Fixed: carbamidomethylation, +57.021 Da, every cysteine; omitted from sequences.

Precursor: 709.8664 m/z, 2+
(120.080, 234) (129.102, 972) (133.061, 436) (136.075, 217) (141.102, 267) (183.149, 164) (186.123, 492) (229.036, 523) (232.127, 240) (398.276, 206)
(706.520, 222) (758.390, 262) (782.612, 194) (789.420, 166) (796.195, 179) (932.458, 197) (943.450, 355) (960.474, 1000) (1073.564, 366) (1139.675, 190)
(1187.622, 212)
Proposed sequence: GKIVFEDGNINVN (prob. 85%)
Mods: none
Chemical formula: C62H99N17O21
Explained intensity: 52%
Order not fixed by the main ion series: G1-K2, I3-V4, F5-D7, G8-N9
Fragment ions:
  120.080 F immonium
  133.061 y1
  186.123 b2
  232.127 y2
  398.276 b4
  789.420 b7
  943.450 b9-NH3
  960.474 b9
  1073.564 b10
  1187.622 b11

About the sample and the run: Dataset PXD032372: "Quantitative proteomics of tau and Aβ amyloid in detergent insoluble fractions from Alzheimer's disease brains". Origin (species): Homo sapiens. Conditions of this sample: material: frontal cortex; clinical group: Alzheimer's disease. Digestion of the proteins employed Lys-N. Spectra were acquired by HCD fragmentation; the instrument was Orbitrap Eclipse.